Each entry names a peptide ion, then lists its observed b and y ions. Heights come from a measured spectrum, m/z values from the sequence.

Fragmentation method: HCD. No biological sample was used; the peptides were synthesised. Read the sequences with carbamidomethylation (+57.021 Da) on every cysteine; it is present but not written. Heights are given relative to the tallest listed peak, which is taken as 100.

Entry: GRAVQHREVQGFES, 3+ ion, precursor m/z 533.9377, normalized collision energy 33
609.83 (Intensität 100) (b11++), 683.36 (Intensität 51) (b12++), 747.88 (Intensität 28) (b13++),
106.05 (Intensität 27) (y1), 581.32 (Intensität 24) (b10++), 517.29 (Intensität 10) (b9++),
467.75 (Intensität 8) (b8++), 235.09 (Intensität 6) (y2), 403.23 (Intensität 3) (b7++),
512.29 (Intensität 2) (b5), 214.13 (Intensität 1) (b2)

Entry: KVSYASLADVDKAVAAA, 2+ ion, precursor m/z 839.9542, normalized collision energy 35
674.86 (Intensität 100) (b13++), 935.48 (Intensität 85) (b9), 228.17 (Intensität 77) (b2),
549.30 (Intensität 69) (b5), 1149.58 (Intensität 69) (b11), 315.20 (Intensität 62) (b3),
749.42 (Intensität 62) (b7), 1034.55 (Intensität 62) (b10), 161.09 (Intensität 54) (y2),
820.46 (Intensität 46) (b8), 478.27 (Intensität 38) (b4), 636.34 (Intensität 38) (b6),
232.13 (Intensität 31) (y3), 724.39 (Intensität 31) (b14++), 468.25 (Intensität 23) (b9++),
575.29 (Intensität 23) (b11++), 645.36 (Intensität 23) (y7), 930.49 (Intensität 15) (y10),
331.20 (Intensität 8) (y4), 639.34 (Intensität 8) (b12++), 744.43 (Intensität 8) (y8),
759.91 (Intensität 8) (b15++), 859.45 (Intensität 8) (y9), 1130.61 (Intensität 8) (y12),
1201.64 (Intensität 8) (y13), 1277.67 (Intensität 8) (b12)

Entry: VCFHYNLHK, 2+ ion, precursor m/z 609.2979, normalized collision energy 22
559.76 (Intensität 100) (y8++), 958.49 (Intensität 97) (y7), 536.25 (Intensität 87) (b8++),
260.11 (Intensität 81) (b2), 479.75 (Intensität 58) (y7++), 674.36 (Intensität 54) (y5),
811.42 (Intensität 54) (y6), 1071.48 (Intensität 51) (b8), 147.11 (Intensität 49) (y1),
934.42 (Intensität 45) (b7), 544.23 (Intensität 36) (b4), 284.17 (Intensität 30) (y2),
407.17 (Intensität 19) (b3), 511.30 (Intensität 17) (y4), 821.34 (Intensität 12) (b6),
707.30 (Intensität 11) (b5), 397.26 (Intensität 8) (y3), 406.21 (Intensität 8) (y6++)

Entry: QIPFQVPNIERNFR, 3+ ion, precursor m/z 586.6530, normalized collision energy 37
758.90 (Intensität 100) (y12++), 710.38 (Intensität 46) (y11++), 636.84 (Intensität 35) (y10++),
523.28 (Intensität 34) (y8++), 572.81 (Intensität 18) (y9++), 175.12 (Intensität 16) (y1),
1045.55 (Intensität 13) (y8), 242.15 (Intensität 9) (b2), 436.23 (Intensität 5) (y3),
592.33 (Intensität 5) (y4), 322.19 (Intensität 3) (y2), 296.67 (Intensität 2) (y4++),
1144.62 (Intensität 2) (y9), 721.37 (Intensität 1) (y5), 1272.68 (Intensität 1) (y10)

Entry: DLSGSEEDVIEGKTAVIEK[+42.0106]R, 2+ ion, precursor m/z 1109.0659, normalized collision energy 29
1172.66 (Intensität 100) (y10), 1043.62 (Intensität 98) (y9), 1285.75 (Intensität 78) (y11),
858.50 (Intensität 64) (y7), 587.35 (Intensität 45) (y4), 345.22 (Intensität 42) (y2),
932.38 (Intensität 36) (b9), 474.27 (Intensität 32) (y3), 833.32 (Intensität 32) (b8),
757.46 (Intensität 31) (y6), 1384.82 (Intensität 29) (y12), 995.01 (Intensität 25) (y18++),
686.42 (Intensität 24) (y5), 175.12 (Intensität 22) (y1), 951.49 (Intensität 17) (y17++),
1499.84 (Intensität 17) (y13), 1051.55 (Intensität 16) (y19++), 718.29 (Intensität 14) (b7),
986.60 (Intensität 14) (y8), 1628.89 (Intensität 13) (y14), 229.12 (Intensität 12) (b2),
814.95 (Intensität 12) (y14++), 1045.47 (Intensität 11) (b10), 589.25 (Intensität 6) (b6),
692.91 (Intensität 6) (y12++), 750.43 (Intensität 6) (y13++), 460.20 (Intensität 5) (b5),
922.98 (Intensität 5) (y16++), 1630.78 (Intensität 4) (b16)

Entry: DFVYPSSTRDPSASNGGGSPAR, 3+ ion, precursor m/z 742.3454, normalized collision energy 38
263.10 (Intensität 100) (b2), 850.90 (Intensität 74) (y18++), 1057.50 (Intensität 55) (y12),
175.12 (Intensität 28) (y1), 932.43 (Intensität 25) (y19++), 802.38 (Intensität 22) (y9),
362.17 (Intensität 15) (b3), 601.31 (Intensität 12) (y7), 715.35 (Intensität 10) (y8),
981.97 (Intensität 8) (y20++), 343.21 (Intensität 7) (y3), 758.86 (Intensität 7) (y16++),
1172.53 (Intensität 6) (y13), 487.26 (Intensität 5) (y5), 544.28 (Intensität 3) (y6),
873.42 (Intensität 2) (y10)

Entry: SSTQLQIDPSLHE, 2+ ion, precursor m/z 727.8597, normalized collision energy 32
582.29 (Intensität 100) (y5), 285.12 (Intensität 49) (y2), 697.32 (Intensität 26) (y6),
810.40 (Intensität 21) (y7), 1051.54 (Intensität 21) (y9), 938.46 (Intensität 16) (y8),
404.18 (Intensität 13) (b4), 517.26 (Intensität 12) (b5), 175.07 (Intensität 10) (b2),
398.20 (Intensität 9) (y3), 485.24 (Intensität 5) (y4), 645.32 (Intensität 3) (b6),
654.33 (Intensität 3) (b12++), 148.06 (Intensität 2) (y1), 276.12 (Intensität 2) (b3),
526.27 (Intensität 2) (y9++), 758.40 (Intensität 2) (b7), 1179.60 (Intensität 2) (y10)

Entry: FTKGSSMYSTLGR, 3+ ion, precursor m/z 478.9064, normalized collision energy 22
533.30 (Intensität 100) (y5), 739.34 (Intensität 58) (b7), 446.27 (Intensität 40) (y4),
696.37 (Intensität 34) (y6), 345.22 (Intensität 27) (y3), 232.14 (Intensität 18) (y2),
608.30 (Intensität 16) (b6), 348.69 (Intensität 14) (y6++), 267.16 (Intensität 9) (y5++),
902.41 (Intensität 9) (b8), 451.71 (Intensität 8) (b8++), 370.18 (Intensität 6) (b7++),
495.22 (Intensität 6) (b9++), 644.32 (Intensität 6) (y12++), 593.80 (Intensität 5) (y11++),
223.64 (Intensität 4) (y4++), 175.12 (Intensität 2) (y1), 249.12 (Intensität 2) (b2),
377.22 (Intensität 2) (b3), 414.21 (Intensität 2) (y7++), 521.27 (Intensität 2) (b5),
989.44 (Intensität 1) (b9), 1090.49 (Intensität 1) (b10)

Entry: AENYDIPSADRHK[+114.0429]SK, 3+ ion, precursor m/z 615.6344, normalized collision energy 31
570.30 (Intensität 100) (y9++), 822.91 (Intensität 54) (y13++), 684.35 (Intensität 48) (y11++),
626.84 (Intensität 38) (y10++), 765.89 (Intensität 33) (y12++), 201.09 (Intensität 31) (b2),
1139.59 (Intensität 24) (y9), 315.13 (Intensität 12) (b3), 769.44 (Intensität 5) (y5),
234.14 (Intensität 4) (y2), 476.28 (Intensität 4) (y3), 1042.54 (Intensität 4) (y8),
385.23 (Intensität 3) (y5++), 147.11 (Intensität 2) (y1), 521.77 (Intensität 2) (y8++),
593.22 (Intensität 2) (b5), 613.34 (Intensität 2) (y4), 806.38 (Intensität 2) (b13++),
887.43 (Intensität 2) (y14++), 955.51 (Intensität 2) (y7), 478.19 (Intensität 1) (b4),
1252.68 (Intensität 1) (y10)

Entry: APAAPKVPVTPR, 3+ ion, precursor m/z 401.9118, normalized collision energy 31
569.34 (Intensität 100) (y5), 285.17 (Intensität 33) (y5++), 373.22 (Intensität 19) (y3),
169.10 (Intensität 16) (b2), 472.29 (Intensität 16) (y4), 668.41 (Intensität 14) (y6),
240.13 (Intensität 12) (b3), 447.28 (Intensität 8) (y8++), 893.56 (Intensität 7) (y8),
272.17 (Intensität 6) (y2), 518.32 (Intensität 5) (y10++), 175.12 (Intensität 4) (y1),
311.17 (Intensität 3) (b4), 796.50 (Intensität 3) (y7), 482.80 (Intensität 2) (y9++),
566.85 (Intensität 2) (y11++), 635.39 (Intensität 2) (b7)

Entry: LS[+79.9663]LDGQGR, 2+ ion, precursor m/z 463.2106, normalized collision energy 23
532.25 (Intensität 100) (y5), 645.33 (Intensität 64) (y6), 417.22 (Intensität 59) (y4),
812.33 (Intensität 44) (y7), 281.09 (Intensität 33) (b2), 232.14 (Intensität 12) (y2),
323.17 (Intensität 8) (y6++), 509.20 (Intensität 6) (b4), 175.12 (Intensität 5) (y1),
360.20 (Intensität 3) (y3), 266.63 (Intensität 2) (y5++), 394.17 (Intensität 2) (b3)

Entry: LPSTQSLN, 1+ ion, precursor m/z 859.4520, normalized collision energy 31
614.31 (Intensität 100) (b6), 527.28 (Intensität 90) (b5), 746.37 (Intensität 73) (y7),
211.14 (Intensität 53) (b2), 727.40 (Intensität 45) (b7), 298.18 (Intensität 36) (b3),
133.06 (Intensität 29) (y1), 461.24 (Intensität 23) (y4), 333.18 (Intensität 19) (y3),
399.22 (Intensität 19) (b4), 562.28 (Intensität 17) (y5), 246.14 (Intensität 13) (y2)

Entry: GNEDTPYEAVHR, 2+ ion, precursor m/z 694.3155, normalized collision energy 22
871.44 (Intensität 100) (y7), 517.19 (Intensität 43) (b5), 972.49 (Intensität 18) (y8),
312.18 (Intensität 17) (y2), 486.75 (Intensität 17) (y8++), 608.78 (Intensität 15) (y10++),
1087.52 (Intensität 14) (y9), 482.28 (Intensität 13) (y4), 172.07 (Intensität 12) (b2),
416.14 (Intensität 12) (b4), 175.12 (Intensität 11) (y1), 544.26 (Intensität 9) (y9++),
301.11 (Intensität 8) (b3), 411.25 (Intensität 7) (y3), 436.22 (Intensität 7) (y7++),
1213.51 (Intensität 7) (b11), 611.33 (Intensität 6) (y5), 774.39 (Intensität 6) (y6),
1076.45 (Intensität 5) (b10), 665.80 (Intensität 4) (y11++), 906.35 (Intensität 3) (b8),
977.38 (Intensität 2) (b9), 1216.56 (Intensität 2) (y10), 777.30 (Intensität 1) (b7)